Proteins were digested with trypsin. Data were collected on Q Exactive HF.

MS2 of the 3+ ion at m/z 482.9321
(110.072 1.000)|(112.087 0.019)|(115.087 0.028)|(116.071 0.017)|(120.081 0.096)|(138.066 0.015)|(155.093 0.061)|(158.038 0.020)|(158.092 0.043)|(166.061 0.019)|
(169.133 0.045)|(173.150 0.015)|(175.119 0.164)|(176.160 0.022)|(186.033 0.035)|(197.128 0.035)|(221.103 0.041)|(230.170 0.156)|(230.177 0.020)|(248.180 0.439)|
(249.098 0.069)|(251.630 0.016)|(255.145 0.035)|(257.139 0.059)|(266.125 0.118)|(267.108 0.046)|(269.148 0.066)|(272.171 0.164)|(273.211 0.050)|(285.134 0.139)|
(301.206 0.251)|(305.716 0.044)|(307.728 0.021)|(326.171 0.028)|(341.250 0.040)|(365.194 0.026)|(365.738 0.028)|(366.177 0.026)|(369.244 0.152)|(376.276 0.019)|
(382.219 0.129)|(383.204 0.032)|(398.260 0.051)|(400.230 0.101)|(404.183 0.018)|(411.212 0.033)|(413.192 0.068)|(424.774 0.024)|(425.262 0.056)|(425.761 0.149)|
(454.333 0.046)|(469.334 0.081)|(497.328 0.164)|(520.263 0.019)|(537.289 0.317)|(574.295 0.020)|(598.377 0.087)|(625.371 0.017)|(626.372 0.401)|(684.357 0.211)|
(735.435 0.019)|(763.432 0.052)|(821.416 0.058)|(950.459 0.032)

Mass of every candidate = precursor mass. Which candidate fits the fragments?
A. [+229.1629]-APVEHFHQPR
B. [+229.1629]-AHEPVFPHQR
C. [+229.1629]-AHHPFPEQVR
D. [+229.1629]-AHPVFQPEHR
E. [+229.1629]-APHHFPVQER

Chosen: A ([+229.1629]-APVEHFHQPR).

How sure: 99%
Fragment matches: 110.07 is immonium H, 626.37 is b4+, 537.29 is y4+, 301.21 is b1+, 684.36 is y5+, 497.33 is b3+, 175.12 is y1+, 272.17 is y2+, 230.17 is tag ion, 285.13 is HF internal, 382.22 is b5++, 266.13 is HQ internal, 400.23 is y3+, 120.08 is immonium F, 598.38 is a4+, 469.33 is a3+, 249.10 is EH-H2O internal, 413.19 is FHQ internal, 269.15 is y4++, 257.14 is HF-CO internal, 821.42 is y6+, 763.43 is b5+, 398.26 is b2+, 273.21 is a1+, 267.11 is EH internal, 169.13 is PV-CO internal, 158.09 is y1-NH3+, 197.13 is PV internal, 255.15 is y2-NH3+, 411.21 is y6++, 950.46 is y7+, 383.20 is y3-NH3+, 326.17 is PVE internal, 366.18 is VEH internal, 520.26 is y4-NH3+, 112.09 is immonium R-NH3, 735.44 is a5+